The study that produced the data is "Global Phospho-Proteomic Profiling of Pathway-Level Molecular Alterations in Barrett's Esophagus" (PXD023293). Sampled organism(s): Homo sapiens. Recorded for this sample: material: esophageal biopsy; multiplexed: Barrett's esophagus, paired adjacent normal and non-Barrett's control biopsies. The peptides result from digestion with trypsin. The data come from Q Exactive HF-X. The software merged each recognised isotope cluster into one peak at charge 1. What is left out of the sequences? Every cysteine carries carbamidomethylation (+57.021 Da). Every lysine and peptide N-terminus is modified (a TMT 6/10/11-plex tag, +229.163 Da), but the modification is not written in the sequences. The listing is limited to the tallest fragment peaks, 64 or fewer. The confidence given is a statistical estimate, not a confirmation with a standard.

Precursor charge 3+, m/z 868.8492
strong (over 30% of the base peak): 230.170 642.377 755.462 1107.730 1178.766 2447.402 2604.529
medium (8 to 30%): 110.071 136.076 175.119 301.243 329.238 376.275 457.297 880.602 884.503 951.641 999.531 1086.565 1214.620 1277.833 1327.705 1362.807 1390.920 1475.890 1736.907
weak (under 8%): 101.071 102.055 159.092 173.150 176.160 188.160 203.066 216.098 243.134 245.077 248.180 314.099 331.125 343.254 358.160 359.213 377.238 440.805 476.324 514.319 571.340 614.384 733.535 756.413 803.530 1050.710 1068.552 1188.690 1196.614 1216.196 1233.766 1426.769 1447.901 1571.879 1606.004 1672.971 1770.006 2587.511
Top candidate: VQGGALEDSQLVAGVAFKK
Confidence: firm, 99%
Modifications: only the fixed ones
Elemental formula: C109[13C]12H201N26[15N]3O33
Theoretical neutral mass: 2603.5255 Da
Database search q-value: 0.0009
Protein: T-complex protein 1 subunit eta (CCT7, Q99832)
Residues: 200-218
Interpreted peaks:
101.07: Q immonium
102.06: E immonium
203.07: int. DS
216.10: int. SQ
230.17: whole tag
243.13: int. LE
245.08: int. ED
301.24: a1
329.24: b1
331.13: int. DSQ
358.16: int. LED
376.28: y1
440.81: y3++
457.30: b2
476.32: y4++
514.32: b3
571.34: b4
614.38: a5
642.38: b5
733.54: y2
755.46: b6
880.60: y3
884.50: b7
951.64: y4
999.53: b8
1050.71: y5
1068.55: b9-H2O
1086.57: b9
1107.73: y6
1178.77: y7
1196.61: b10-H2O
1214.62: b10
1277.83: y8
1327.71: b11
1390.92: y9
1426.77: b12
1606.00: y11
2604.53: p